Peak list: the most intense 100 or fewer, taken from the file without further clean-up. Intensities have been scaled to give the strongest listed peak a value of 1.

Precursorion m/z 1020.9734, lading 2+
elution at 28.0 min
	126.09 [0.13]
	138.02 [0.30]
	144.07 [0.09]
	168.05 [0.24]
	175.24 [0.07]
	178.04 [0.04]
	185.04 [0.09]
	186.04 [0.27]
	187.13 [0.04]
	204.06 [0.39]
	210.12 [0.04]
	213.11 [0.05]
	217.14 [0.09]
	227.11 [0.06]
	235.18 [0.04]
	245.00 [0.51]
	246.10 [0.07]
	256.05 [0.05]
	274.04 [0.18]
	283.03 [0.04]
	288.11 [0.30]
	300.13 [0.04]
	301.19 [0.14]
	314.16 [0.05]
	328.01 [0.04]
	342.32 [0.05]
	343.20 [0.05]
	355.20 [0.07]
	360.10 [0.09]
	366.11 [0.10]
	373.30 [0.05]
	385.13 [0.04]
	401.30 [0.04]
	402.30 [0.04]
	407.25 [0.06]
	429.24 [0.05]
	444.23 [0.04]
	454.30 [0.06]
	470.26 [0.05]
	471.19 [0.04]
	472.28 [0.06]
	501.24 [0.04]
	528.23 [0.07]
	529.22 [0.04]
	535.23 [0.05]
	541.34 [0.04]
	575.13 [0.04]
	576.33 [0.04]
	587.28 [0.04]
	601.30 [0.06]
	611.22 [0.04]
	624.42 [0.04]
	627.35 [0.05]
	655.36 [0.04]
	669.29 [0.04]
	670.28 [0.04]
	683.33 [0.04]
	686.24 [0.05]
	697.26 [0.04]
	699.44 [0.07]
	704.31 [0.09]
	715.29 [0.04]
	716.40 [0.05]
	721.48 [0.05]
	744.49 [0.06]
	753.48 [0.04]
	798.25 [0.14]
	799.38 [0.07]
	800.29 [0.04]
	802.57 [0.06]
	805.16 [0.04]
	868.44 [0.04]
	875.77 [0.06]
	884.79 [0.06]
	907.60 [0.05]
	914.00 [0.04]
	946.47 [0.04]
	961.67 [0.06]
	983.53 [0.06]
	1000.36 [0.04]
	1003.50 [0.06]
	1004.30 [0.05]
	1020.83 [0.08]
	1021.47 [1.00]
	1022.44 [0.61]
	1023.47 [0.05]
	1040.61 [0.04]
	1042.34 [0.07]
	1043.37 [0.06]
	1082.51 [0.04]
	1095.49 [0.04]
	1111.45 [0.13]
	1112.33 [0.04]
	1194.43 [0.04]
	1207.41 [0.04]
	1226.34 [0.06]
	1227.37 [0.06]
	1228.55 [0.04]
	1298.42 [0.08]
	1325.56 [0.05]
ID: SEALAVDGAGKPGAEEAQDPE, 99%
Modified residues: none; Monoisotopic mass: 2039.9284 Da; Precursor error: +1.9 ppm; Explained intensity: 19%; Cleavages seen: 9 of 20; From protein: Chromogranin-A (CHGA, P10645); Species: Homo sapiens; Specificity: one end was not made by the enzyme; Residues the ladder does not order: S1-E2, V6-D7, A9-K11, P12-Q18, P20-E21
Assignments: 245.00 -> y2, 288.11 -> b3, 217.14 -> b2, 360.10 -> y3, 1298.42 -> y13, 1042.34 -> y10, 1043.37 -> y10 iso1, 454.30 -> b5-H2O, 472.28 -> b5, 227.11 -> y2-H2O, 373.30 -> a4, 686.24 -> b7, 1207.41 -> b14-NH3, 401.30 -> b4, 444.23 -> a5, 715.29 -> a8

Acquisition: Sample from Homo sapiens. The sample: material: cerebrospinal fluid. Proteins were cut into peptides with trypsin. Mass spectrometer: Orbitrap Fusion Lumos. Fragmentation method: HCD. Fragment tolerance: 0.5 m/z.